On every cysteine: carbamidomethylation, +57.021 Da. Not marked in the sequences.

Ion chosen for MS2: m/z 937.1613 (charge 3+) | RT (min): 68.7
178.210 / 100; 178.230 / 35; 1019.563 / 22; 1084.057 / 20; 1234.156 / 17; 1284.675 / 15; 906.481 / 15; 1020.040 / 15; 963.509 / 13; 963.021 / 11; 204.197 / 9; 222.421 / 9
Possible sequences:
  LETGK[GG]EIIIEERPGQELTDVNGVR, probability 0.60
Observed mass: 2808.462 Da
Fragment annotation: 906.481 y16++, 963.021 y17++, 1019.563 y18++, 1284.675 y12

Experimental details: The sample under study is from Homo sapiens. Recorded for this sample: strain: HEK293T; material: cells; genotype: mysterin RZ finger mutant (H4509A) overexpression; extract: K-ε-GG ubiquitin remnant peptide enrichment. Digestion was done with trypsin. Spectra from Orbitrap Fusion Lumos, fragmentation method HCD.